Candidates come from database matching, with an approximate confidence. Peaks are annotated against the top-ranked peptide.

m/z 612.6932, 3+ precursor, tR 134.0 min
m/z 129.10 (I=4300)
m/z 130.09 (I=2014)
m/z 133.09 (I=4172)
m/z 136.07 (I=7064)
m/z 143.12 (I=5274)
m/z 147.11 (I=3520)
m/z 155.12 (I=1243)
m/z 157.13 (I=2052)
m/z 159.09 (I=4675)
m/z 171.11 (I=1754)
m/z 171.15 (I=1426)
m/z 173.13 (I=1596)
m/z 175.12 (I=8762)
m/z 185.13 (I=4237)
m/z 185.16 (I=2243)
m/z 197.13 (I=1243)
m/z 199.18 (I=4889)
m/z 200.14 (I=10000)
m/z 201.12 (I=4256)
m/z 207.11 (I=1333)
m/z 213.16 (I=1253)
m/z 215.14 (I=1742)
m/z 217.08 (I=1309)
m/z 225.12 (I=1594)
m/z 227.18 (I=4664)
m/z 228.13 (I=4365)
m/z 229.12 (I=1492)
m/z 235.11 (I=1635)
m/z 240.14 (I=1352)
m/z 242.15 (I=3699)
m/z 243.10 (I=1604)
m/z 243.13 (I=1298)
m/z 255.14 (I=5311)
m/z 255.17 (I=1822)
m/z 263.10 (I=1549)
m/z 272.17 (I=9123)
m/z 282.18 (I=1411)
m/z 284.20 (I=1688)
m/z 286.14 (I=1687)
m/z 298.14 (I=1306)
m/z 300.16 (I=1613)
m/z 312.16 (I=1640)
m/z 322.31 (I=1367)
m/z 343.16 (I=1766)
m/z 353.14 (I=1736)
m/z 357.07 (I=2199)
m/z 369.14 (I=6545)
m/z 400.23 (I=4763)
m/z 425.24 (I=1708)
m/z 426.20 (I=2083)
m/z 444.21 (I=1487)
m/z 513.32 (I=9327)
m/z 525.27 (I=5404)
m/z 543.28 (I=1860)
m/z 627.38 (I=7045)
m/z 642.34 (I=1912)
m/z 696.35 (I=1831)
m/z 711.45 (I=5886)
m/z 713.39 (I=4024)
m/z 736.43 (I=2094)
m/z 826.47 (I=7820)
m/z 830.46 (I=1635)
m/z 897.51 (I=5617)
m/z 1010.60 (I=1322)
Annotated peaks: 175.12: y1 | 272.17: y2 | 400.23: y3 | 513.32: y4 | 711.45: y6 | 897.51: y8 | 228.13: b2 | 343.16: b3 | 444.21: b4 | 543.28: b5 | 642.34: b6 | 713.39: b7 | 826.47: b8 | 1010.60: b10 | 255.14: y2-NH3 | 426.20: b4-H2O | 525.27: b5-H2O | 200.14: a2 | 143.12: VA-CO internal | 157.13: AL-CO internal | 171.11: VA internal | 173.13: TV-CO internal | 185.13: AL internal | 185.16: VL-CO internal | 199.18: LL-CO internal | 201.12: TV internal | 213.16: VL internal | 217.08: DT internal | 227.18: LL internal | 229.12: LD internal | 242.15: LQ internal | 284.20: VAL internal | 286.14: ADV internal | 300.16: LAD internal
Peptide call: [+57.0215]-GLDTVVALLADVVLQPR, probability 70%

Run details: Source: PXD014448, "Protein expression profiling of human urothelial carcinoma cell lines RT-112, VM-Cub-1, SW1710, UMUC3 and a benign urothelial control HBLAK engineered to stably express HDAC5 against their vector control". Source species: Homo sapiens. Digestion was done with trypsin. Mass spectrometer Q Exactive, fragmentation HCD.